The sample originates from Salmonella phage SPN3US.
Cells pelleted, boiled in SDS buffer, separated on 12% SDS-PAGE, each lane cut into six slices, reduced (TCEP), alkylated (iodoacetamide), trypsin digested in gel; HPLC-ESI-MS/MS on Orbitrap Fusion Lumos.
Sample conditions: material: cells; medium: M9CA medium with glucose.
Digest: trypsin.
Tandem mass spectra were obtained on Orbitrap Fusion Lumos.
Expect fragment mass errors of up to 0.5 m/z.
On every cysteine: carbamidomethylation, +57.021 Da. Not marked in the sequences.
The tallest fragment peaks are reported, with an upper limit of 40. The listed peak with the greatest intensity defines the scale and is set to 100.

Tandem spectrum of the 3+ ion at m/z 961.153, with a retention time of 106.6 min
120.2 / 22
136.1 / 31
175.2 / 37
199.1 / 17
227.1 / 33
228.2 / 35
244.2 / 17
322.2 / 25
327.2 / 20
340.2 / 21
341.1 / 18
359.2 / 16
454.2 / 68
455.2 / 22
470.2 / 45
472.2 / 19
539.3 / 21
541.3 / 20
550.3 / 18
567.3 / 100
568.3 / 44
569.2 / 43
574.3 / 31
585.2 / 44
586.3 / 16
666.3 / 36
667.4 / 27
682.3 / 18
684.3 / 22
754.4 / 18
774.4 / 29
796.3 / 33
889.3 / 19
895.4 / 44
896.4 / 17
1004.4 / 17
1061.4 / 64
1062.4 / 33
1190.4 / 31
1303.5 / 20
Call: [+42.0106]-TTINLVPENEVLNVLEGDDAETNALR (0.35)
Precursor neutral mass: 2880.437 Da
Peak assignments: 567.3 = b5-H2O, 454.2 = b4-H2O, 1061.4 = y10, 568.3 = b5-H2O M+1, 585.2 = b5, 175.2 = y1, 666.3 = b6-H2O, 227.1 = b2-H2O, 1062.4 = y10 M+1, 574.3 = y5, 1190.4 = y11, 774.4 = y7, 455.2 = b4-H2O M+1, 684.3 = b6, 340.2 = b3-H2O, 1303.5 = y12, 889.3 = y8, 472.2 = b4, 1004.4 = y9, 359.2 = y3, 586.3 = b5 M+1